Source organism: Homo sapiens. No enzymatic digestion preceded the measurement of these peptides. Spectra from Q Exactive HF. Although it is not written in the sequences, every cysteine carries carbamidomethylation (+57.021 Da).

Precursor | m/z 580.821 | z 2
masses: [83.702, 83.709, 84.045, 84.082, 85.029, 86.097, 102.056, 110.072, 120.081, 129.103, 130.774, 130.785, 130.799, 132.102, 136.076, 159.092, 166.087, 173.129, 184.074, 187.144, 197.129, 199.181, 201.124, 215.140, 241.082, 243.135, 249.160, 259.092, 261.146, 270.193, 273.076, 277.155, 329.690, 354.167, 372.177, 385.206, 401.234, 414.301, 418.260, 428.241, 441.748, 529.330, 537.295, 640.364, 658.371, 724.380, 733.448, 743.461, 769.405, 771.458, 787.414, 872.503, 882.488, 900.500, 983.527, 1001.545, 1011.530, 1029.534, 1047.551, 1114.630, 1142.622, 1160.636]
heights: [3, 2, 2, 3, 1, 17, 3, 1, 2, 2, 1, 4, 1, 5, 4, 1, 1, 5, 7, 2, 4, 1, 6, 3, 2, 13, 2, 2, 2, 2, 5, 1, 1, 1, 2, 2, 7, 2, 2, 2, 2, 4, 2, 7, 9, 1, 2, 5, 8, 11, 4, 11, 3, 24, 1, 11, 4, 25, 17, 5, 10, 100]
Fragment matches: immonium E-H2O = 84.045, immonium K-NH3 = 84.082, immonium L/I = 86.097, immonium E = 102.056, y_1 = 132.102, y_2-H2O = 243.135, y_2 = 261.146, b_2 = 270.193, b_5^2 = 329.690, y_3-H2O = 372.177, b_3 = 401.234, b_7-H2O^2 = 441.748, b_4 = 529.330, b_5-H2O = 640.364, b_5 = 658.371, a_6 = 743.461, b_6 = 771.458, a_7 = 872.503, b_7-H2O = 882.488, b_7 = 900.500, a_8 = 1001.545, b_8-H2O = 1011.530, b_8 = 1029.534, prec = 1160.636
Peptide candidates:
  RLMKELEEI	0.99
Calculated monoisotopic mass: 1159.6271 Da | Explained intensity: 69% | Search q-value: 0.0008 | Measured neutral mass: 1159.627 Da | Order not fixed by the main ion series: R1-L2